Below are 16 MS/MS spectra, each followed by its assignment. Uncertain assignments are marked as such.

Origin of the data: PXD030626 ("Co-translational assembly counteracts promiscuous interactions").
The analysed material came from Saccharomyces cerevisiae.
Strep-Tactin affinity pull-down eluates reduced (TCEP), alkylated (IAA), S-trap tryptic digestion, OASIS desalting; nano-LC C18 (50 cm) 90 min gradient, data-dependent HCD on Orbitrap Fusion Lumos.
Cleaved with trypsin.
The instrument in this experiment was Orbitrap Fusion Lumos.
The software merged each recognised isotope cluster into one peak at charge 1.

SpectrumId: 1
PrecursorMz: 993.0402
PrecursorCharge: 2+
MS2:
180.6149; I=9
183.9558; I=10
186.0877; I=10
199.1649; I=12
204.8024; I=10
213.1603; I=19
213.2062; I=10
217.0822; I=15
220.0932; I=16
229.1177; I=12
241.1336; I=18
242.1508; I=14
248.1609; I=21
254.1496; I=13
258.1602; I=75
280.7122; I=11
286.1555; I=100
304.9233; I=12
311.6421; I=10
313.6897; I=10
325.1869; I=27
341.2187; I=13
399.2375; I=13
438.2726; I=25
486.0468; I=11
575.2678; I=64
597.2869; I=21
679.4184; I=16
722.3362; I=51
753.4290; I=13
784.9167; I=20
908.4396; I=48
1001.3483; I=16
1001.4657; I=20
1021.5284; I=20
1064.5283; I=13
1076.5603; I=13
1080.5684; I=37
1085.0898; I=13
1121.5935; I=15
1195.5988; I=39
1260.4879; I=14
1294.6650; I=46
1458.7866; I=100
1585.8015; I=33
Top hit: WVIQPLNLISVFPDDTK [99%]
Chemical formula: C94H145N21O26; Protein match: Anaphase-promoting complex subunit 1 (APC1, P53886); Species: Saccharomyces cerevisiae; Neutral mass: 1984.066 Da
Peak annotations: 213.1603: int VI, 217.0822: int DT, 242.1508: int IQ, 248.1609: y2, 258.1602: a2, 286.1555: b2, 325.1869: int PLN, 341.2187: int VIQ, 399.2375: b3, 438.2726: int VIQP, 575.2678: y5, 722.3362: y6, 784.9167: y14-H2O 2+, 908.4396: y8, 1021.5284: y9, 1458.7866: y13

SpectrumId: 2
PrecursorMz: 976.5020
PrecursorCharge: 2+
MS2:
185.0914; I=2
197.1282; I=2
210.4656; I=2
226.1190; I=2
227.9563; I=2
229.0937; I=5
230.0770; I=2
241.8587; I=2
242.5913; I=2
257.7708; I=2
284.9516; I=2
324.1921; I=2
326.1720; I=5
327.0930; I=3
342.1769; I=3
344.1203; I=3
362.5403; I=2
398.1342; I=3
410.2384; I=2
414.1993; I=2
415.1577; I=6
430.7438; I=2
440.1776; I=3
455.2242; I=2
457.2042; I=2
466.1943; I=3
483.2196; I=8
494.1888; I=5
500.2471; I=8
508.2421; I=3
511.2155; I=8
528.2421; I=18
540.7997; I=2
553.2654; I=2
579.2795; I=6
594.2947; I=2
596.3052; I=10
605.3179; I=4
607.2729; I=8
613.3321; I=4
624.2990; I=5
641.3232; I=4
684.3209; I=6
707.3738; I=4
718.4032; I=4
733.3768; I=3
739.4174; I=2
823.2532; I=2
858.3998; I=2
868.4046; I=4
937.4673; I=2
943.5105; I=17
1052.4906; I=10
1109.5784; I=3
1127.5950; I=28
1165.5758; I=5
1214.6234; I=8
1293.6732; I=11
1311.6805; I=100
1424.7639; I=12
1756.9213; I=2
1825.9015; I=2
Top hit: ADNNLLPSPSPQLTEDIK [90%]
Chemical formula: C84H138N22O31; Protein match: Protein SQS1 (SQS1, P53866); Species: Saccharomyces cerevisiae; Neutral mass: 1950.989 Da
Peak annotations: 185.0914: int PS, 226.1190: int PQ, 229.0937: int NN, 230.0770: int DN, 342.1769: int NNL, 344.1203: int DNN, 398.1342: b4-NH3, 415.1577: b4, 457.2042: int DNNL, 500.2471: a5, 511.2155: b5-NH3, 528.2421: b5, 605.3179: y5, 613.3321: a6, 624.2990: b6-NH3, 641.3232: b6, 684.3209: int PQLTED, 718.4032: y6, 943.5105: y8, 1109.5784: y10-H2O, 1127.5950: y10, 1214.6234: y11, 1293.6732: y12-H2O, 1311.6805: y12, 1424.7639: y13

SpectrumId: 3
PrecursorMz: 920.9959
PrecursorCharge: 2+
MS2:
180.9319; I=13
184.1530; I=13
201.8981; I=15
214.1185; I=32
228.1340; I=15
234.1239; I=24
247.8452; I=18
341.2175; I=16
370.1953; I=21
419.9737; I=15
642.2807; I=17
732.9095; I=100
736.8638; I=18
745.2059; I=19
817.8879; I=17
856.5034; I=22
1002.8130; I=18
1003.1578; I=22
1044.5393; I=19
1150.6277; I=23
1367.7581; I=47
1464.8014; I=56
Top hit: VNYPPILTIANYFSTK [90%]
Chemical formula: C88H133N19O24; Protein match: Transcription initiation factor TFIID subunit 11 (TAF11, Q04226); Species: Saccharomyces cerevisiae; Neutral mass: 1839.977 Da
Peak annotations: 214.1185: b2, 732.9095: y13 2+, 1044.5393: y9, 1367.7581: y12, 1464.8014: y13

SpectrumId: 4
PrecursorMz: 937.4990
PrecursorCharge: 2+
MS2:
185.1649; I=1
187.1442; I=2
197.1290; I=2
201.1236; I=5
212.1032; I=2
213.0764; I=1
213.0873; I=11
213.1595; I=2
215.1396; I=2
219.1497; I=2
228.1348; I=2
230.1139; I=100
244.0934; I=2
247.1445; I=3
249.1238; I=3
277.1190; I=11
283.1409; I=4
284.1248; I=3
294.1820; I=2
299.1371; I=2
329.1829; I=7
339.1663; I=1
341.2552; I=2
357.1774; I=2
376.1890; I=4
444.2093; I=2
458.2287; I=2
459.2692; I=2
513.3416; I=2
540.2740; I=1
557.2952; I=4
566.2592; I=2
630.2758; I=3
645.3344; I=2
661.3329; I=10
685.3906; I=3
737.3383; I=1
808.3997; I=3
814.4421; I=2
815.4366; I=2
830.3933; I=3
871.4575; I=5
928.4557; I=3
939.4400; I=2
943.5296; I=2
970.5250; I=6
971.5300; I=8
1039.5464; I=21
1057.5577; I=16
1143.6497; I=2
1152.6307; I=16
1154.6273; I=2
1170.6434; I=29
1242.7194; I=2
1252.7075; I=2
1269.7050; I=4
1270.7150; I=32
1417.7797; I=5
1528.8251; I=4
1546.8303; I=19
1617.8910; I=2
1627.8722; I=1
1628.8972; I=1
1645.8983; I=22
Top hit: KVITAGDEGVSLVFEVPN [99%]
Chemical formula: C84H136N20O28; Protein match: Ribosome assembly protein SQT1 (SQT1, P35184); Species: Saccharomyces cerevisiae; Neutral mass: 1872.983 Da
Peak annotations: 185.1649: int VI-CO, 187.1442: int IT-CO, 197.1290: int VP, 201.1236: int SL, 212.1032: y2-H2O, 213.0873: y2-NH3, 213.1595: int VI, 215.1396: int IT, 219.1497: int VF-CO, 230.1139: y2, 244.0934: int AGD, 247.1445: int VF, 249.1238: int FE-CO, 277.1190: int FE, 329.1829: y3, 341.2552: b3, 376.1890: int VFE, 458.2287: y4, 513.3416: b5, 685.3906: b7, 814.4421: b8, 871.4575: b9, 970.5250: b10, 1039.5464: b11-H2O, 1057.5577: b11, 1152.6307: b12-H2O, 1170.6434: b12, 1269.7050: b13, 1627.8722: b16-NH3

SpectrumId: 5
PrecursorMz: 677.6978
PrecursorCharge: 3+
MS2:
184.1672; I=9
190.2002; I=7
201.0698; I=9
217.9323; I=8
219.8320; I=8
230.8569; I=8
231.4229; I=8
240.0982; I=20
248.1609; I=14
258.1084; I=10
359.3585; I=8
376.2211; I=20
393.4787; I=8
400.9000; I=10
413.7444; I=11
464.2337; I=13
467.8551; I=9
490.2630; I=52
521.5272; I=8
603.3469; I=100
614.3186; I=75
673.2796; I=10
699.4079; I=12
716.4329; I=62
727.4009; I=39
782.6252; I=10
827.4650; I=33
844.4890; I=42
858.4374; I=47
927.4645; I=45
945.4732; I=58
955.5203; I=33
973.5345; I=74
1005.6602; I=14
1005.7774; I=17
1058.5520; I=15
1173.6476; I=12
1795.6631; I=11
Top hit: KEENILMSIEQLLNGATK [99%]
Chemical formula: C87H151N23O30S; Protein match: Nucleoporin NIC96 (NIC96, P34077); Species: Saccharomyces cerevisiae; Neutral mass: 2030.072 Da
Peak annotations: 240.0982: int EQ-H2O, 248.1609: y2, 258.1084: int EQ, 376.2211: y4, 413.7444: y8-H2O 2+, 464.2337: b8-H2O 2+, 490.2630: y5, 603.3469: y6, 614.3186: b5, 699.4079: y7-NH3, 716.4329: y7, 727.4009: b6, 827.4650: y8-NH3, 844.4890: y8, 858.4374: b7, 927.4645: b8-H2O, 945.4732: b8, 955.5203: y9-H2O, 973.5345: y9, 1058.5520: b9, 1173.6476: y11

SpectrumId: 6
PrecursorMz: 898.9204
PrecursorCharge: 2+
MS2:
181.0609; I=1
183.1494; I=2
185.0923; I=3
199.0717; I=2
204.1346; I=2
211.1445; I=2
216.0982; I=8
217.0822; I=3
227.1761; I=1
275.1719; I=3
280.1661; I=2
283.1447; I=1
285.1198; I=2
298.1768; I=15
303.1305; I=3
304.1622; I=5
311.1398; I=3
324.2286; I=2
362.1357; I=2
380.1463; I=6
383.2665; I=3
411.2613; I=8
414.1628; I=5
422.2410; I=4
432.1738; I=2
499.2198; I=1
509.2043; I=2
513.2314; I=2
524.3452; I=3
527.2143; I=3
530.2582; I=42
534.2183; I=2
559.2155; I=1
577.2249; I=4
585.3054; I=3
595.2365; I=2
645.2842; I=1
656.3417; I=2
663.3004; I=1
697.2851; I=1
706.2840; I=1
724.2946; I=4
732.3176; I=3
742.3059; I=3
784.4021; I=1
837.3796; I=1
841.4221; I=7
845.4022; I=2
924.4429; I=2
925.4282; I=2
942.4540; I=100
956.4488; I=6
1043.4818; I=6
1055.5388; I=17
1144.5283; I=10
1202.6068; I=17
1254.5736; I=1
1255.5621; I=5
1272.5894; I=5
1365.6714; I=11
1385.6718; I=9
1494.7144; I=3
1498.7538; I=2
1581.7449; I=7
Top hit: SQSEYFIPISDPEER [99%]
Chemical formula: C79H117N19O29; Protein match: Intermembrane lipid transfer protein VPS13 (VPS13, Q07878); Species: Saccharomyces cerevisiae; Neutral mass: 1795.826 Da
Peak annotations: 183.1494: int IP-CO, 199.0717: b2-NH3, 211.1445: int IP, 216.0982: b2, 217.0822: int SE, 280.1661: int PIS-H2O, 283.1447: int YF-CO, 285.1198: b3-H2O, 298.1768: int PIS, 303.1305: b3, 304.1622: y2, 311.1398: int YF, 324.2286: int IPI, 362.1357: int SEY-H2O, 380.1463: int SEY, 411.2613: int IPIS, 414.1628: b4-H2O, 432.1738: b4, 513.2314: y4-NH3, 527.2143: int SEYF, 530.2582: y4, 577.2249: b5-H2O, 595.2365: b5, 645.2842: y5, 724.2946: b6-H2O, 732.3176: y6, 742.3059: b6, 837.3796: b7-H2O, 845.4022: y7, 924.4429: y8-H2O, 925.4282: y8-NH3, 942.4540: y8, 1055.5388: y9, 1202.6068: y10, 1365.6714: y11, 1494.7144: y12, 1581.7449: y13

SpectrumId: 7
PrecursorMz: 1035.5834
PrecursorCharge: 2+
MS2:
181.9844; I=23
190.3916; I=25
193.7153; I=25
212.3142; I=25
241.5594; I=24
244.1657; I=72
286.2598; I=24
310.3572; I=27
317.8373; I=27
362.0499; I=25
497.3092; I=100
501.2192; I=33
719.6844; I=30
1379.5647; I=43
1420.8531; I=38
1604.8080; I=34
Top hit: YQATSVVNGLLSNLLPGVPK [60%]
Neutral mass: 2069.152 Da
Peak annotations: 244.1657: y2, 497.3092: y5, 1420.8531: y14

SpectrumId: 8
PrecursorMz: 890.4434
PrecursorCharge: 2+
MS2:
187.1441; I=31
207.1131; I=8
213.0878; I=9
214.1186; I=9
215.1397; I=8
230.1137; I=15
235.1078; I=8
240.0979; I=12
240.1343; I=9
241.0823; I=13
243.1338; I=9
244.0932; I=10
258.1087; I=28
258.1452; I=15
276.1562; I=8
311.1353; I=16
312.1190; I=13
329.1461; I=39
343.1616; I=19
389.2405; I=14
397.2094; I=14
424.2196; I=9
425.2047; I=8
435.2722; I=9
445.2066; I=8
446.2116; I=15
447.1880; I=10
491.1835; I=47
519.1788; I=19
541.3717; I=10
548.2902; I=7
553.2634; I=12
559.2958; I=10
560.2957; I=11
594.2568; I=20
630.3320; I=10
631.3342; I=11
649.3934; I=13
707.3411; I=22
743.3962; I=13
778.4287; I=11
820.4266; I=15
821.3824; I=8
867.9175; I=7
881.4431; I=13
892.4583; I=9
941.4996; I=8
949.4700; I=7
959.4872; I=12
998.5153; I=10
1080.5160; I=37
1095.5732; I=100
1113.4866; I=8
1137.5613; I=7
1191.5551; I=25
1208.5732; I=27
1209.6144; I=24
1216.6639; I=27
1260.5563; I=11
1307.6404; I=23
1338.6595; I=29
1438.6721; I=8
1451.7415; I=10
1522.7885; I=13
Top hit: QEAIENPGYEFILEK [99%]
Chemical formula: C81H122N18O27; Protein match: Nuclear migration protein NUM1 (NUM1, Q00402); Species: Saccharomyces cerevisiae; Neutral mass: 1778.872 Da
Peak annotations: 215.1397: int IE-CO, 230.1137: a2, 240.0979: b2-H2O, 241.0823: b2-NH3, 243.1338: int IE, 244.0932: int EN, 258.1087: b2, 258.1452: y2-H2O, 276.1562: y2, 311.1353: b3-H2O, 312.1190: b3-NH3, 329.1461: b3, 389.2405: y3, 424.2196: b4-H2O, 425.2047: b4-NH3, 447.1880: int PGYE, 548.2902: y9 2+, 553.2634: b5-H2O, 594.2568: int PGYEF, 649.3934: y5, 707.3411: int PGYEFI, 778.4287: y6, 821.3824: b8-H2O, 881.4431: precursor-H2O 2+, 941.4996: y7, 998.5153: y8, 1095.5732: y9, 1113.4866: b10-H2O, 1209.6144: y10, 1260.5563: b11-H2O, 1338.6595: y11, 1451.7415: y12, 1522.7885: y13

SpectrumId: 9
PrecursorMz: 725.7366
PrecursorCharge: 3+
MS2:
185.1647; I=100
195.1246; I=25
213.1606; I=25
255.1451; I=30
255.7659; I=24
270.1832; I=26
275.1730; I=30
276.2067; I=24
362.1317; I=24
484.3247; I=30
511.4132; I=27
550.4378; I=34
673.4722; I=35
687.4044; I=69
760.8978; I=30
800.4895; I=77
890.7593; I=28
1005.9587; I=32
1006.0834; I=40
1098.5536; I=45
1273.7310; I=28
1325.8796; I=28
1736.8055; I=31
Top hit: LPPFTTEDLTFLIADLIQK [60%]
Neutral mass: 2174.188 Da
Peak annotations: 275.1730: y2, 687.4044: y6, 800.4895: y7

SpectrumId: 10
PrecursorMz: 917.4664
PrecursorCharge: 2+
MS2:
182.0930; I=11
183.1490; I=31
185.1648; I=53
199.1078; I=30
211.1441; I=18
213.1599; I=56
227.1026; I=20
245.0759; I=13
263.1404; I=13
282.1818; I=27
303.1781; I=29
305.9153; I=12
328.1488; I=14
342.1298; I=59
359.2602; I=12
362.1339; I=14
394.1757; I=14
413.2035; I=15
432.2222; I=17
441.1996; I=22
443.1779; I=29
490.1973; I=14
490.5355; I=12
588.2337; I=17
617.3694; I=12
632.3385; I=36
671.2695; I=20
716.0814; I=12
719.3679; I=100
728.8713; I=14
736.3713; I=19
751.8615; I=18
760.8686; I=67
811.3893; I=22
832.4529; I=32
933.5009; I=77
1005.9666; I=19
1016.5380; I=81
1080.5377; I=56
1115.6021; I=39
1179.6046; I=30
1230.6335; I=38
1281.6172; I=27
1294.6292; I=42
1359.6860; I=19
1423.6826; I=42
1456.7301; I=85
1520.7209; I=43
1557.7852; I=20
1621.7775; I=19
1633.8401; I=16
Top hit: LVTPEDVM(+15.99)TISSLEQR [99%]
Chemical formula: C77H132N20O29S; Protein match: DNA-directed RNA polymerase III subunit RPC3 (RPC82, P32349); Species: Saccharomyces cerevisiae; Neutral mass: 1832.918 Da
Peak annotations: 185.1648: a2, 199.1078: int TP, 213.1599: b2, 227.1026: int PE, 245.0759: int ED, 303.1781: y2, 328.1488: int TPE, 342.1298: int PED, 432.2222: y3, 441.1996: int PEDV, 443.1779: int TPED, 588.2337: int PEDVM(+15.99), 632.3385: y5, 719.3679: y6, 728.8713: y13-CH4SO 2+, 751.8615: y13-H2O 2+, 760.8686: y13 2+, 811.3893: y14 2+, 832.4529: y7, 933.5009: y8, 1016.5380: y9-CH4SO, 1080.5377: y9, 1115.6021: y10-CH4SO, 1179.6046: y10, 1230.6335: y11-CH4SO, 1294.6292: y11, 1423.6826: y12, 1456.7301: y13-CH4SO, 1520.7209: y13, 1557.7852: y14-CH4SO, 1621.7775: y14

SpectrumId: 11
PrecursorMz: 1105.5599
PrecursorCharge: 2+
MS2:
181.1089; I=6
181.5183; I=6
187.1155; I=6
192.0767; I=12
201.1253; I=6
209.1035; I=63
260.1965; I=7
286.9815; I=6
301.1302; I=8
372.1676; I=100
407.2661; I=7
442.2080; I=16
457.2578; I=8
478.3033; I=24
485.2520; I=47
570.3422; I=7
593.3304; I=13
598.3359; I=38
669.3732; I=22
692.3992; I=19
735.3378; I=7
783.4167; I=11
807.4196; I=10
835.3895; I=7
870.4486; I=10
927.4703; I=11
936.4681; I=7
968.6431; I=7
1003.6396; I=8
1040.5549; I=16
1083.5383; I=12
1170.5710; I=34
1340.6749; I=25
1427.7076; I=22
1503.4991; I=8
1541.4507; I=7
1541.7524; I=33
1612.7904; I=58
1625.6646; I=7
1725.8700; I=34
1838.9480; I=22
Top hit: AHYLLANSGLSFEDVDAFIK [99%]
Chemical formula: C102H152N24O31; Protein match: Nucleoporin NIC96 (NIC96, P34077); Species: Saccharomyces cerevisiae; Neutral mass: 2209.105 Da
Peak annotations: 181.1089: a2, 201.1253: int LS, 209.1035: b2, 260.1965: y2, 301.1302: int HY, 372.1676: b3, 407.2661: y3, 457.2578: a4, 478.3033: y4, 485.2520: b4, 570.3422: a5, 593.3304: y5, 598.3359: b5, 669.3732: b6, 692.3992: y6, 783.4167: b7, 807.4196: y7, 870.4486: b8, 927.4703: b9, 936.4681: y8, 1040.5549: b10, 1083.5383: y9, 1170.5710: y10, 1340.6749: y12, 1427.7076: y13, 1541.7524: y14, 1612.7904: y15, 1725.8700: y16, 1838.9480: y17

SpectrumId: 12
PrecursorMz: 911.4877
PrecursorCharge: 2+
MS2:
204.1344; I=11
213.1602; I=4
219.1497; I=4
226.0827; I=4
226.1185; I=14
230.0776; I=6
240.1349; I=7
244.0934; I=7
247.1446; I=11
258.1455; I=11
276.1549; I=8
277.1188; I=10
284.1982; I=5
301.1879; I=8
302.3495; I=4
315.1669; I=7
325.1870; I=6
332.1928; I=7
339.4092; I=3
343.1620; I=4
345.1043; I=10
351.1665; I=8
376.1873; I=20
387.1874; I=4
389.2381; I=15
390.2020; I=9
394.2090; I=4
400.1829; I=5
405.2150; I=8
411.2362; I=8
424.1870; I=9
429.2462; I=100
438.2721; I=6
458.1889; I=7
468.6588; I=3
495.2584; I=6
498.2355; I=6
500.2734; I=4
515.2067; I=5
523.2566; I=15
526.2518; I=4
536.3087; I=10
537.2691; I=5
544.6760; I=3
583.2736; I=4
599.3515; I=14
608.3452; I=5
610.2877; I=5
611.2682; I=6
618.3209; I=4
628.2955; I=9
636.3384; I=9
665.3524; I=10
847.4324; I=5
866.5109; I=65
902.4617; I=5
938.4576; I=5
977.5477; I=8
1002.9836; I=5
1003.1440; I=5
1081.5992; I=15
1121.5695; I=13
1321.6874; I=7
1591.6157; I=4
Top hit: IGINDDISQPGIGIPQGK [90%]
Chemical formula: C79H132N22O27; Protein match: Serine/threonine-protein kinase Haspin homolog ALK1 (ALK1, P43633); Species: Saccharomyces cerevisiae; Neutral mass: 1820.961 Da
Peak annotations: 204.1344: y2, 226.1185: int QP, 230.0776: int ND, 284.1982: b3, 315.1669: y3-NH3, 325.1870: int PGIG, 332.1928: y3, 343.1620: int IND, 345.1043: int NDD, 400.1829: int GIND, 411.2362: y4-H2O, 429.2462: y4, 438.2721: int PGIGI, 458.1889: int INDD, 495.2584: b5-H2O, 599.3515: y6, 610.2877: b6-H2O, 611.2682: b6-NH3, 628.2955: b6, 866.5109: y9, 938.4576: b9-H2O, 977.5477: y10-NH3, 1081.5992: y11

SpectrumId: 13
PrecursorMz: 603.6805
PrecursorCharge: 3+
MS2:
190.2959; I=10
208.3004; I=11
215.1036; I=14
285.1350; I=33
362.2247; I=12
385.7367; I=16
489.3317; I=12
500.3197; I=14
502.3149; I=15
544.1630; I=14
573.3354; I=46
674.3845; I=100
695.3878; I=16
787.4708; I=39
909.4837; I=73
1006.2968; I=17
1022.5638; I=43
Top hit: FHPSLLVDLLTSLTPR [90%]
Chemical formula: C84H137N21O23; Protein match: Clathrin heavy chain (CHC1, P22137); Species: Saccharomyces cerevisiae; Neutral mass: 1808.020 Da
Peak annotations: 215.1036: int VD, 285.1350: b2, 573.3354: y5, 674.3845: y6, 695.3878: b6, 787.4708: y7, 909.4837: b8, 1022.5638: b9

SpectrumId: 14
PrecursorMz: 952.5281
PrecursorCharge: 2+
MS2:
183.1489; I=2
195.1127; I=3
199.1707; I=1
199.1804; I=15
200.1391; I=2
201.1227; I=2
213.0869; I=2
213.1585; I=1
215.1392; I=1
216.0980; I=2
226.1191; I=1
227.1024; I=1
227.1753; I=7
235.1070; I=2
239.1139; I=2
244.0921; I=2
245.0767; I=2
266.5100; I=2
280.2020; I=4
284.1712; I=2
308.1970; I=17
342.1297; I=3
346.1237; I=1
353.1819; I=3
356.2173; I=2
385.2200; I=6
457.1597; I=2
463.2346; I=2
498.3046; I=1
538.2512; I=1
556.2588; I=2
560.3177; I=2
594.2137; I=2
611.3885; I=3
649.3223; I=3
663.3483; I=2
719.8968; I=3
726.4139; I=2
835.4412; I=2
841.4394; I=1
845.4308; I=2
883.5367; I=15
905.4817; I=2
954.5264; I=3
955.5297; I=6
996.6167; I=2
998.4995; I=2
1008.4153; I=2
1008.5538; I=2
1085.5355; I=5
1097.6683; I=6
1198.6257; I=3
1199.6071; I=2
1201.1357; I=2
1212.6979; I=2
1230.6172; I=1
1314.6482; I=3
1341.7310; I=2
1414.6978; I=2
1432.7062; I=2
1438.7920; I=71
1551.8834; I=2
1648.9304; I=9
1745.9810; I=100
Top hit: SAPPIPEDTLPLISQIGR [99%]
Chemical formula: C85H142N22O27; Protein match: Serine/threonine-protein kinase BCK1/SLK1/SSP31 (BCK1, Q01389); Species: Saccharomyces cerevisiae; Neutral mass: 1903.042 Da
Peak annotations: 195.1127: int PP, 199.1804: int LI-CO, 201.1227: int IS, 215.1392: int TL, 216.0980: int SQ, 227.1024: int PE, 227.1753: int LI, 245.0767: int ED, 308.1970: int PPI, 342.1297: int PED, 346.1237: int EDT, 353.1819: b4, 556.2588: int PEDTL, 560.3177: y5, 649.3223: int PPIPED, 719.8968: y13 2+, 883.5367: y8, 996.6167: y9, 1097.6683: y10, 1212.6979: y11, 1341.7310: y12, 1438.7920: y13, 1551.8834: y14, 1648.9304: y15, 1745.9810: y16

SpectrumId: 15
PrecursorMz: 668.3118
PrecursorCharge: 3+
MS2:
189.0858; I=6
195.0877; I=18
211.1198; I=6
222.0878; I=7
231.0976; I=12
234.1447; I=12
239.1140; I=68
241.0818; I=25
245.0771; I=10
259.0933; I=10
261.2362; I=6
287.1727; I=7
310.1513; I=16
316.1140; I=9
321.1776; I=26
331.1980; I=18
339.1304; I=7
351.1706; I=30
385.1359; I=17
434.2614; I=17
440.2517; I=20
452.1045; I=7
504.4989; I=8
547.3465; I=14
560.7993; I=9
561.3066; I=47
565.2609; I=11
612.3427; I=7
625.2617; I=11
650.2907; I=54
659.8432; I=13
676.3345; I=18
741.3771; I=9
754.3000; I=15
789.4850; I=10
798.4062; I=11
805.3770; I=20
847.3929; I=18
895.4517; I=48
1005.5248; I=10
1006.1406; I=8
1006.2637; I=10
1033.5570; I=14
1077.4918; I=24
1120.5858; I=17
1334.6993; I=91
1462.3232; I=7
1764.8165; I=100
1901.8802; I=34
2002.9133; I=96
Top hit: THAAEDEESEDNKLLSSK [99%]
Chemical formula: C81H131N23O36; Protein match: Conserved oligomeric Golgi complex subunit 6 (COG6, P53959); Species: Saccharomyces cerevisiae; Neutral mass: 2001.914 Da
Peak annotations: 211.1198: a2, 234.1447: y2, 239.1140: b2, 310.1513: b3, 316.1140: int AED, 321.1776: y3, 434.2614: y4, 547.3465: y5, 560.7993: y10 2+, 565.2609: y15 3+, 625.2617: b6, 754.3000: b7, 789.4850: y7, 847.3929: y15 2+, 1033.5570: y9, 1120.5858: y10, 1764.8165: y16, 1901.8802: y17, 2002.9133: precursor

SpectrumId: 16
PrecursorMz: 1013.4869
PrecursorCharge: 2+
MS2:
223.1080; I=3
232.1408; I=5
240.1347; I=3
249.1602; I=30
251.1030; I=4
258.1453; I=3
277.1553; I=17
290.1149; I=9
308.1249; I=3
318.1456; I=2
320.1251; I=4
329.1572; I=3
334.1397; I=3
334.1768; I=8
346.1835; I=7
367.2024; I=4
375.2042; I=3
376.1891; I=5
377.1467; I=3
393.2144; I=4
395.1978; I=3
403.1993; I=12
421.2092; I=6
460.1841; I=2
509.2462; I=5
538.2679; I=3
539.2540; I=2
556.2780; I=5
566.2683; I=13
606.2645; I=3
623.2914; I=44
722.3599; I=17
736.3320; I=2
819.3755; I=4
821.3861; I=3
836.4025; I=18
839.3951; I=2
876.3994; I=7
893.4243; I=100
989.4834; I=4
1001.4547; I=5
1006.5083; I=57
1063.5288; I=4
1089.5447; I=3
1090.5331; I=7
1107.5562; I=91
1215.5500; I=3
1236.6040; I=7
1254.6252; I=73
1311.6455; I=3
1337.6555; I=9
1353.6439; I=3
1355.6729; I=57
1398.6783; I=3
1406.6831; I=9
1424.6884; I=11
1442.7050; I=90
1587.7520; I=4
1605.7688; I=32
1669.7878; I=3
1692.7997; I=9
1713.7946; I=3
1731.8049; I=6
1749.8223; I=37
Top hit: YLGSYSTFTLGNVGGYNGR [99%]
Chemical formula: C91H132N24O29; Protein match: Urea amidolyase (DUR1,2, P32528); Species: Saccharomyces cerevisiae; Neutral mass: 2024.959 Da
Peak annotations: 223.1080: int SY-CO, 232.1408: y2, 240.1347: int LGS-H2O, 249.1602: a2, 251.1030: int SY, 258.1453: int LGS, 277.1553: b2, 290.1149: int GSY-H2O, 308.1249: int GSY, 329.1572: y3-NH3, 334.1768: b3, 346.1835: y3, 393.2144: a4, 403.1993: b4-H2O, 421.2092: b4, 509.2462: y4, 566.2683: y5, 606.2645: y6-NH3, 623.2914: y6, 722.3599: y7, 819.3755: y8-NH3, 836.4025: y8, 876.3994: y9-NH3, 893.4243: y9, 989.4834: y10-NH3, 1006.5083: y10, 1089.5447: y11-H2O, 1090.5331: y11-NH3, 1107.5562: y11, 1236.6040: y12-H2O, 1254.6252: y12, 1337.6555: y13-H2O, 1355.6729: y13, 1424.6884: y14-H2O, 1442.7050: y14, 1587.7520: y15-H2O, 1605.7688: y15, 1692.7997: y16, 1731.8049: y17-H2O, 1749.8223: y17